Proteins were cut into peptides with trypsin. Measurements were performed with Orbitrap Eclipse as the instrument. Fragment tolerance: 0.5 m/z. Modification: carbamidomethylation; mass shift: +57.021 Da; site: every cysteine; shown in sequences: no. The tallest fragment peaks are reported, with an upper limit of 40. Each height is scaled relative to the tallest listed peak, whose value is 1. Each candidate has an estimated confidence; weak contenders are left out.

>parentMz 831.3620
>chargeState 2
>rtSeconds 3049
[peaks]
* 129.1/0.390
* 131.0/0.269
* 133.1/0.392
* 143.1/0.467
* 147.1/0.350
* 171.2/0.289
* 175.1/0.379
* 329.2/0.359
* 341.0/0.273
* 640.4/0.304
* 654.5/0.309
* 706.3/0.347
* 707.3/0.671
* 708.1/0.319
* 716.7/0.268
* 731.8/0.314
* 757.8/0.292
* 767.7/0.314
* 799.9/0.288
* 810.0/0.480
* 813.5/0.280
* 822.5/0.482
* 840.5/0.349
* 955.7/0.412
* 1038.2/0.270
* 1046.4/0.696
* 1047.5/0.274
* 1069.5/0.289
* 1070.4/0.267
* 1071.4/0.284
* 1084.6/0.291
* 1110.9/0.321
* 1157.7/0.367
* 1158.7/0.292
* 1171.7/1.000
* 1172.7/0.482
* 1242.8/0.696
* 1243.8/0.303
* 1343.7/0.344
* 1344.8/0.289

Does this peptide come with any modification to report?
No.

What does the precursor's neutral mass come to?
By the relation M = (m/z − 1.00728) × 2, M is 1660.709 Da.

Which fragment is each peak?
ion	m/z
y1	147.1
y5	640.4
y7	840.5
y8	955.7
y9	1084.6
y10	1171.7
y11	1242.8
y12	1343.7
b7	707.3
y1-18	129.1
a2	131.0
precursor-18^2+	822.5
b7 iso1	708.1
y10 iso1	1172.7
y11 iso1	1243.8
y12 iso1	1344.8

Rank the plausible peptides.
SACTASEDSLCFSVK, probability 99%

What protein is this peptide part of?
S1/P1 nuclease (TGME49_285180, A0A125YR52), residues 489 to 503.